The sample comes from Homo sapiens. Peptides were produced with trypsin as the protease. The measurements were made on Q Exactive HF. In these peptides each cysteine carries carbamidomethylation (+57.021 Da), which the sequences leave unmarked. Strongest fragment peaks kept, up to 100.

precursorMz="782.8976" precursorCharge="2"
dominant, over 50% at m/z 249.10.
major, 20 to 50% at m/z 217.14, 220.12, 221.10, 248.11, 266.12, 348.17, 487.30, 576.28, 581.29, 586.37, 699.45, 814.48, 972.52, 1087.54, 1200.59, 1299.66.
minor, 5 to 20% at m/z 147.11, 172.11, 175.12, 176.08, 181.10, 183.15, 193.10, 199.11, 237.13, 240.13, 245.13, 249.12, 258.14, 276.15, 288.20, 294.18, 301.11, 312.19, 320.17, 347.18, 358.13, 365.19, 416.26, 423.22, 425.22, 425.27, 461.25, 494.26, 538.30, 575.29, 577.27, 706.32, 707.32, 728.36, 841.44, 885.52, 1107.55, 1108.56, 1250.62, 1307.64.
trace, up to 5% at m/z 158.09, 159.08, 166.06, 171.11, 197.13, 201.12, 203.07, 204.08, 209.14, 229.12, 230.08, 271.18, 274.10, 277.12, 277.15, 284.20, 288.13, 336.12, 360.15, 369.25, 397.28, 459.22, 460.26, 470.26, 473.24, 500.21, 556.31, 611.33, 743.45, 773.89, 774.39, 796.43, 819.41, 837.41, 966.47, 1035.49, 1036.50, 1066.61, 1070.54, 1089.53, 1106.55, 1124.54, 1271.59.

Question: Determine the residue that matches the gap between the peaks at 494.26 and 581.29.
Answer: A gap of 87.03 fits serine (S), residue mass 87.03.

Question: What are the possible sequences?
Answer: QHVLDMLFSAFEK - 0.99

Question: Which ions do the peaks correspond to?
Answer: 147.11 (y(1)), 159.08 (int(SA)), 201.12 (int(LD-CO)), 209.14 (int(HV-CO)), 217.14 (int(ML-CO)), 229.12 (int(LD)), 237.13 (int(HV)), 245.13 (int(ML)), 248.11 (b(2)-H2O), 249.10 (b(2)-NH3), 249.12 (int(FE-CO)), 258.14 (y(2)-H2O), 266.12 (b(2)), 276.15 (y(2)), 277.12 (int(FE)), 347.18 (b(3)-H2O), 348.17 (b(3)-NH3), 360.15 (int(LDM)), 365.19 (b(3)), 423.22 (y(3)), 459.22 (int(VLDM)), 460.26 (b(4)-H2O), 461.25 (b(4)-NH3), 473.24 (int(LDML)), 494.26 (y(4)), 575.29 (b(5)-H2O), 576.28 (b(5)-NH3), 581.29 (y(5)), 707.32 (b(6)-NH3), 728.36 (y(6)), 773.89 (precursor-H2O 2+), 774.39 (precursor-NH3 2+), 819.41 (b(7)-H2O), 841.44 (y(7)), 1124.54 (b(10)-H2O), 1200.59 (y(10)), 1299.66 (y(11))

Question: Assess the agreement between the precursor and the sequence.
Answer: Theory gives m/z 782.8951; the error is then +3.3 ppm.

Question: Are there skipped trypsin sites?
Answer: It has none.

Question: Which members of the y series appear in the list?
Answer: y1, y2, y3, y4, y5, y6, y7, y10 and y11.